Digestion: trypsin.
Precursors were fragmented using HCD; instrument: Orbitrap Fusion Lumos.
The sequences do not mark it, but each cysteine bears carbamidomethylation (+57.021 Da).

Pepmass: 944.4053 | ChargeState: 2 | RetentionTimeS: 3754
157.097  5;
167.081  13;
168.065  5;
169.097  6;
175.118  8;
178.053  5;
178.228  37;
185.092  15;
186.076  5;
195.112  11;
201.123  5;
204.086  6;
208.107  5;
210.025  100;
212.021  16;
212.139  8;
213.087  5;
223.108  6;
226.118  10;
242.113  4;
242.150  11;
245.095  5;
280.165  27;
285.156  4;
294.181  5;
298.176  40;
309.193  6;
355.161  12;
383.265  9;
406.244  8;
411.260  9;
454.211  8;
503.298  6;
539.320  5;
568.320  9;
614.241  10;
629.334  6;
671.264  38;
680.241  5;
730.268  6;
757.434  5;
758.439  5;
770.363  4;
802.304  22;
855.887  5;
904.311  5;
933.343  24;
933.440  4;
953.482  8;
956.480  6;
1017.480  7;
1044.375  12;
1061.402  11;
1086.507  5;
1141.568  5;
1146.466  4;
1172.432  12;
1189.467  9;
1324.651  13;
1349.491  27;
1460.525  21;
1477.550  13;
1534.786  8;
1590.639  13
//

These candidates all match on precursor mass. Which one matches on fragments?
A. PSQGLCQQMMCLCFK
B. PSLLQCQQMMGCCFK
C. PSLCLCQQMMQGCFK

B.

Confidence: 99%
Annotation:
294.181	y2 +FK
454.211	y3 +C
614.241	y4 +C
671.264	y5 +G
802.304	y6 +M
933.343	y7 +M
1061.402	y8 +Q
1189.467	y9 +Q
1349.491	y10 +C
1477.550	y11 +Q
1590.639	y12 +L
185.092	b2 +PS
298.176	b3 +L
411.260	b4 +L
539.320	b5 +Q
1086.507	b9
1044.375	y8-NH3
1172.432	y9-NH3
1460.525	y11-NH3
167.081	b2-H2O
280.165	b3-H2O
157.097	a2
383.265	a4
201.123	int SL
242.150	int LQ